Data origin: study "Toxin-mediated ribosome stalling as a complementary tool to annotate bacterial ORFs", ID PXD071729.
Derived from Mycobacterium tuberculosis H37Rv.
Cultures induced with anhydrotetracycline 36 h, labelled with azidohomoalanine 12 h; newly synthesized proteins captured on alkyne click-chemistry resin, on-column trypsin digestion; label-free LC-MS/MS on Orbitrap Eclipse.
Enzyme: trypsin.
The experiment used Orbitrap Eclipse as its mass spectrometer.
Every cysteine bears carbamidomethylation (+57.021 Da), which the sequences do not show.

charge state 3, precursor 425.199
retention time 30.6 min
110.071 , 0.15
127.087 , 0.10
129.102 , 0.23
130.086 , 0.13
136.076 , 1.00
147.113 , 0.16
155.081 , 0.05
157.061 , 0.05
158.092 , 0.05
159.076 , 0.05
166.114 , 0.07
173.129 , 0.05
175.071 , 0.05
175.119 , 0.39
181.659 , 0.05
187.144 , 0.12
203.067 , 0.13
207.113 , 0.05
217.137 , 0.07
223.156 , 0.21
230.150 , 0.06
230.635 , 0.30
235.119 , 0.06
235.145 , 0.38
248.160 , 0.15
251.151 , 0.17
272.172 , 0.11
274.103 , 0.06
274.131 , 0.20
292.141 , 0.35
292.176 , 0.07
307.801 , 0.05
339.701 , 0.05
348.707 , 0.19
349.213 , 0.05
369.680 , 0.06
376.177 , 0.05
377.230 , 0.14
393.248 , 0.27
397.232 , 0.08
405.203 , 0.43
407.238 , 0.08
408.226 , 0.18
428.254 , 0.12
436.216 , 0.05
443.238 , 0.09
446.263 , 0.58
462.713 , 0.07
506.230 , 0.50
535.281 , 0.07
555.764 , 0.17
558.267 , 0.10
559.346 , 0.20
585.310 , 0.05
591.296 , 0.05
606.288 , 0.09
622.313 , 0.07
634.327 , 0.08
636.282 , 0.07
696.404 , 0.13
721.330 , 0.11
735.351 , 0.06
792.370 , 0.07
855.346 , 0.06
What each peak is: 136.076 -> immonium Y | 158.092 -> y(1)-NH3 | 166.114 -> y(2)++ | 175.071 -> internal SD-CO | 175.119 -> y(1) | 203.067 -> internal SD | 230.635 -> y(3)++ | 235.145 -> a(2) | 274.103 -> internal SDA | 369.680 -> y(5)++ | 405.203 -> y(6)++ | 443.238 -> y(3)-NH3 | 462.713 -> y(7)++ | 506.230 -> y(8)++ | 555.764 -> y(9)++ | 558.267 -> y(4)-NH3 | 721.330 -> y(5)-NH3 | 792.370 -> y(6)-NH3
Putative peptide: YVSDAYDERR
Conf.: firm, 99%
Mods: none
Elemental formula: C54H80N16O20
Monoisotopic mass: 1272.5735 Da
Matched intensity: 43%
Protein's organism: Mycobacterium tuberculosis
Neutral mass: 1272.575 Da
Residues whose order the peaks leave open: Y6-D7
Apparently also in the isolation window: GPHIPTTK [z=2] - 147.113 -> y(1) | 155.081 -> b(2) | 248.160 -> y(2) | 292.141 -> b(3) | 446.263 -> y(4) | 559.346 -> y(5) | 696.404 -> y(6)